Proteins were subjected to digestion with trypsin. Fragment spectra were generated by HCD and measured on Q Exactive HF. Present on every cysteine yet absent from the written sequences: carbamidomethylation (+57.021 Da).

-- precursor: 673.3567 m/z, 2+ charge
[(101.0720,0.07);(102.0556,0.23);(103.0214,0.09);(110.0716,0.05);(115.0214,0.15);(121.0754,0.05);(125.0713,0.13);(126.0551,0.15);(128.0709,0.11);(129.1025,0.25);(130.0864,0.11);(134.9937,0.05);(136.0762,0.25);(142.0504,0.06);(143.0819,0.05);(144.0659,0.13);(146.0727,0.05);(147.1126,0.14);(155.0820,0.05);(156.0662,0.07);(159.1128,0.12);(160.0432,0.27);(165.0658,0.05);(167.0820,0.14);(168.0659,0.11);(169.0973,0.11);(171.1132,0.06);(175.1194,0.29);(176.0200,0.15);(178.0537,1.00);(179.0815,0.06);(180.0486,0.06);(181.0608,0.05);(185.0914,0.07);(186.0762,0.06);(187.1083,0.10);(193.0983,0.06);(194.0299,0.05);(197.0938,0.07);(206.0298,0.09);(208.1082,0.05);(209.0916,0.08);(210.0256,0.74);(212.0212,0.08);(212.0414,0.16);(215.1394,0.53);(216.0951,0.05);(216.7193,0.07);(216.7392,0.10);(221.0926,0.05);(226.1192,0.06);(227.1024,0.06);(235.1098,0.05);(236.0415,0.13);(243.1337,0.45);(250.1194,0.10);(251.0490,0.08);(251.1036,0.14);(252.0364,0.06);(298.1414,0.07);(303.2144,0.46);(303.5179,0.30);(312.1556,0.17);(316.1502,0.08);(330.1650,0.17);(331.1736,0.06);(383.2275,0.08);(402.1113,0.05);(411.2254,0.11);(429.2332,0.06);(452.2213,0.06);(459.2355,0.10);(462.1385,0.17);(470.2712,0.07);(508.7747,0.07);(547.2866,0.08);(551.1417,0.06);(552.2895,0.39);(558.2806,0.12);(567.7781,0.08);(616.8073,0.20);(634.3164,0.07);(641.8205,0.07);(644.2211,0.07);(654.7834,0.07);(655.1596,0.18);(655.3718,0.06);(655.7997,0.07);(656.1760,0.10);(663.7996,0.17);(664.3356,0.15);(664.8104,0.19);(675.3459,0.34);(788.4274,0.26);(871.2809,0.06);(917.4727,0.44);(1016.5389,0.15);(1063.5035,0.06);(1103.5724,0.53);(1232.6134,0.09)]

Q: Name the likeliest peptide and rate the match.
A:
#1 IESVEIQEDKR - 99%

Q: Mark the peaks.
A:
m/z 101.0720: Imm-Q
m/z 102.0556: Imm-E
m/z 175.1194: y_1
m/z 215.1394: a_2
m/z 243.1337: b_2
m/z 298.1414: int ESV-H2O
m/z 303.2144: y_2
m/z 312.1556: b_3-H2O
m/z 316.1502: int ESV
m/z 330.1650: b_3
m/z 411.2254: b_4-H2O
m/z 429.2332: b_4
m/z 459.2355: y_7++
m/z 508.7747: y_8++
m/z 547.2866: y_4
m/z 552.2895: y_9++
m/z 558.2806: b_5
m/z 616.8073: y_10++
m/z 664.3356: precursor-H2O++
m/z 675.3459: y_5
m/z 788.4274: y_6
m/z 917.4727: y_7
m/z 1016.5389: y_8
m/z 1103.5724: y_9
m/z 1232.6134: y_10

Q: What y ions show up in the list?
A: y1, y2, y4, y5, y6, y7, y8, y9 and y10.